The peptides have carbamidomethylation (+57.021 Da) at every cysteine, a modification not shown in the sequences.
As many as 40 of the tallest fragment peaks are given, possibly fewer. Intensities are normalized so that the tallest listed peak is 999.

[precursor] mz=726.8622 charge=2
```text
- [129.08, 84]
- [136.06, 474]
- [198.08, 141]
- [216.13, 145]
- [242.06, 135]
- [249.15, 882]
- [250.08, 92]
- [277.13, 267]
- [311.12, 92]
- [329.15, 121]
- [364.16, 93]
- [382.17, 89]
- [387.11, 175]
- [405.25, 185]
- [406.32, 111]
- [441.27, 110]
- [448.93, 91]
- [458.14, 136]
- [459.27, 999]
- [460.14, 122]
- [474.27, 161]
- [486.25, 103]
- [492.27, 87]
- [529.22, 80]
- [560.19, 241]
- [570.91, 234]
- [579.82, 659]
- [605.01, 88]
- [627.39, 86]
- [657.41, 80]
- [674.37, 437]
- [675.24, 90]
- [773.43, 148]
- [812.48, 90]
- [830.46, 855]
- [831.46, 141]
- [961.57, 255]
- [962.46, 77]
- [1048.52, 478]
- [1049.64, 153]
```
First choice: YLQSMGVNTPGSAK
Confidence: 99%
Modified residues: none | Chemical formula: C62H101N17O21S | Monoisotopic mass: 1451.7079 Da | Intensity explained: 75% | Cleavages seen: 8 of 13 | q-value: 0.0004 | Protein match: LL-diaminopimelate aminotransferase (N4G62_09940, A0ABU5LQZ2) | Location: 388-401 | Order not shown by the fragments: Y1-L2, P10-K14
Fragment annotation: 129.08: y1-18 | 249.15: a2 | 277.13: b2 | 387.11: b3-18 or y8^2+ | 405.25: b3 | 441.27: y5-18 | 459.27: y5 | 460.14: y5 iso1 | 474.27: b4-18 | 492.27: b4 | 560.19: y6 | 579.82: y12-18^2+ | 657.41: y7-17 | 674.37: y7 | 675.24: y7 iso1 | 773.43: y8 | 812.48: y9-18 | 830.46: y9 | 831.46: y9 iso1 | 961.57: y10 | 962.46: y10 iso1 | 1048.52: y11 | 1049.64: y11 iso1

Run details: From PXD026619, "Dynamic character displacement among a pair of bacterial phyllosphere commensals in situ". Species listed for the study: Rhizobium sp. Leaf68 and Sphingomonas sp. Leaf257. Protease for the digest: trypsin. The peptide ions were fragmented by HCD; the mass spectrometer was Orbitrap Fusion. Fragment tolerance: 0.5 m/z.